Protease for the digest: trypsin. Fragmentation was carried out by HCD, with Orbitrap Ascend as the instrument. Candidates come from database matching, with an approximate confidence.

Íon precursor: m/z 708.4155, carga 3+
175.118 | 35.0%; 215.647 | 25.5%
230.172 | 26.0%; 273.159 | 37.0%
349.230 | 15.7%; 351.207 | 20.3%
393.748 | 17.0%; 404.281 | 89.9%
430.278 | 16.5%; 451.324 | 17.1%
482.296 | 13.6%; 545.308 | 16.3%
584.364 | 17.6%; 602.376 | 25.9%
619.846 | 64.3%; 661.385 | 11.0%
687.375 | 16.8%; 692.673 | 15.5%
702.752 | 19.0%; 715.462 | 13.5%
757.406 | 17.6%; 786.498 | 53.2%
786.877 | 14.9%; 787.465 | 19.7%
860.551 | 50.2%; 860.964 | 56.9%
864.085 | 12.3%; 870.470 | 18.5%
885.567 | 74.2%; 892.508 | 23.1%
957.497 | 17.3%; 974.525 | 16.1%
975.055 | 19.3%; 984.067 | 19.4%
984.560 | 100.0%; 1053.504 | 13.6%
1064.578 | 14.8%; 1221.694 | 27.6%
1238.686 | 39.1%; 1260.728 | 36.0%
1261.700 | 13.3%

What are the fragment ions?
175.12 y1 +R | 430.28 y3 +VR | 215.65 y3(2+) | 545.31 y4 +D | 273.16 y4(2+) | 757.41 y6 +PD | 870.47 y7 +L | 957.50 y8 +S | 1238.69 y11 +PAI | 619.85 y11(2+) | 404.28 b1 +[+304.2071]-V | 602.38 b3 +PT | 715.46 b4 +L | 786.50 b5 +A | 885.57 b6 +V | 975.06 b16(2+) | 584.36 b3-H2O | 702.75 p-NH3(3+) | 482.30 internal PTLAV

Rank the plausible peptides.
[+304.2071]-VPTLAVPAISLPDDVRR
Estimated probability: 99%

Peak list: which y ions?
y1, y3, y4, y6, y7, y8 and y11.

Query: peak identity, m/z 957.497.
At m/z 957.497 the ion is y8, which denotes the last 8 residues (SLPDDVRR), charge 1+.

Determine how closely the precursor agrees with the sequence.
Referenced to the computed m/z of 708.4218, the error is -8.8 ppm.

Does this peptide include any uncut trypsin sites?
1 left uncut: after R16.